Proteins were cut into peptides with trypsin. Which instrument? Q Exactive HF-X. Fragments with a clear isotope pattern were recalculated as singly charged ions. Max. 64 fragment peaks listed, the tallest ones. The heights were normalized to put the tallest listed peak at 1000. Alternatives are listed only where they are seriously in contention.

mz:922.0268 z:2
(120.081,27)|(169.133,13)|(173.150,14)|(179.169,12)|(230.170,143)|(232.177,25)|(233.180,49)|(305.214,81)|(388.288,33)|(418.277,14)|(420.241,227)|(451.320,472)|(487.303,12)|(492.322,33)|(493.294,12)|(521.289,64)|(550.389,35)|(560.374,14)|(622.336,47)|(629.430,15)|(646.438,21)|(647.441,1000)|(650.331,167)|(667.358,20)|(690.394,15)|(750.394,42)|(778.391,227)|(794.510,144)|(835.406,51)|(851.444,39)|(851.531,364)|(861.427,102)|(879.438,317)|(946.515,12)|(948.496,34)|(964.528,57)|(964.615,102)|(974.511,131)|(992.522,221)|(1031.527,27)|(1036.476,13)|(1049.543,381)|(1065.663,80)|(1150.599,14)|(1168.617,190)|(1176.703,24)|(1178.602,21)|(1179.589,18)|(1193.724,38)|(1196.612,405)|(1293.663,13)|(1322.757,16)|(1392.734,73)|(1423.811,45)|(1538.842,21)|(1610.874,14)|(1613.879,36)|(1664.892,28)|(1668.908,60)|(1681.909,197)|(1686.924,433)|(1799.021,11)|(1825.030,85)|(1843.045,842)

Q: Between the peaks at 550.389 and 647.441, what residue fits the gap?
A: The gap is 97.052, which matches proline (P), residue mass 97.053.

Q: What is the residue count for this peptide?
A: The peptide is 11 residues long.

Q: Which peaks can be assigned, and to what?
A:
647.441	y3
1843.045	prec
451.320	y1
1196.612	b8
1049.543	b7
851.531	y5
879.438	b5
420.241	b1
778.391	b4
992.522	b6
1168.617	a8
650.331	b3
794.510	y4
974.511	b6-H2O
861.427	b5-H2O
964.615	y6
305.214	cleaved tag
1065.663	y7
1392.734	b10
521.289	b2
964.528	a6
622.336	a3
1423.811	y10
750.394	a4
851.444	a5
1193.724	y8
550.389	y2
120.081	imm F
1031.527	b7-H2O
1176.703	y8-NH3
1178.602	b8-H2O
1179.589	b8-NH3
1322.757	y9
629.430	y3-H2O
1293.663	b9
493.294	a2

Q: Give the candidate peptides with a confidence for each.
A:
1) [TMTpro]-DTEQTIGFPVK[TMTpro] (firm, 99%)

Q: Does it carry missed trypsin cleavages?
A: There are none.

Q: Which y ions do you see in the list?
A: y1, y2, y3, y4, y5, y6, y7, y8, y9 and y10.

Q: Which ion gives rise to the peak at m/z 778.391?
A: The identity of the m/z 778.391 peak is b4: the first 4 residues (DTEQ), charge 1+.